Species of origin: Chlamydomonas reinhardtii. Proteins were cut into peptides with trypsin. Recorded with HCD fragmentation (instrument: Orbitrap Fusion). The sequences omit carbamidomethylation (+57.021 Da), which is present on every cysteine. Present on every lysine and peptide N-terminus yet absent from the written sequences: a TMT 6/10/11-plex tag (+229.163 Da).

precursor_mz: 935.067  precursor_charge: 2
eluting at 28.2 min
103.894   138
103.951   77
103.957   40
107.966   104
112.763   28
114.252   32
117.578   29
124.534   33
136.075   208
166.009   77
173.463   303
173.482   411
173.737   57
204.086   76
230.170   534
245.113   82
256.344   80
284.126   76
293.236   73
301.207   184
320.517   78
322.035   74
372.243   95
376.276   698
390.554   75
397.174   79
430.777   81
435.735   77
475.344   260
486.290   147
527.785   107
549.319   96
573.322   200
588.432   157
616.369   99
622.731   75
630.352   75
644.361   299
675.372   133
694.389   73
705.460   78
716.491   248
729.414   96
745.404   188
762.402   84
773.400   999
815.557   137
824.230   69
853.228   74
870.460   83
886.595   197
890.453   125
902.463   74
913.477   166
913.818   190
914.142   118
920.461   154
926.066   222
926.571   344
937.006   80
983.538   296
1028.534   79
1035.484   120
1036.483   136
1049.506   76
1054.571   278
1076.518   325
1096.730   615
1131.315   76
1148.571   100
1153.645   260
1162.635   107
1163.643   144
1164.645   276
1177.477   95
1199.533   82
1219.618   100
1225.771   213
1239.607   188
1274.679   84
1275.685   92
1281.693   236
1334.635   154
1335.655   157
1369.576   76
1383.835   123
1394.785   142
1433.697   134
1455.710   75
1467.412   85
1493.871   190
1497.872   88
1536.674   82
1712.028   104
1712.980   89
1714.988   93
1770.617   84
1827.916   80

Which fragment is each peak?
376.28 y1; 475.34 y2; 588.43 y3; 716.49 y4; 815.56 y5; 886.60 y6; 1096.73 y8; 1225.77 y9; 1383.84 y11; 1497.87 y12; 301.21 b1; 372.24 b2; 486.29 b3; 573.32 b4; 644.36 b5; 773.40 b6; 870.46 b7; 983.54 b8; 1054.57 b9; 1153.65 b10; 1281.69 b11; 1394.79 b12; 1493.87 b13; 745.40 a6; 926.07 parent-H2O 2+; 230.17 cleaved tag; 926.57 parent-H2O 2+ 13C

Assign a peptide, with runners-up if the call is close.
AANSAEPLAVQLVK, probability 99%

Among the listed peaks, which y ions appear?
y1, y2, y3, y4, y5, y6, y8, y9, y11 and y12.

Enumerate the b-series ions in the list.
b1, b2, b3, b4, b5, b6, b7, b8, b9, b10, b11, b12 and b13.

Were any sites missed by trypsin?
No missed cleavages.

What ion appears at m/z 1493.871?
m/z 1493.871: b13, the first 13 residues (AANSAEPLAVQLV), charge 1+.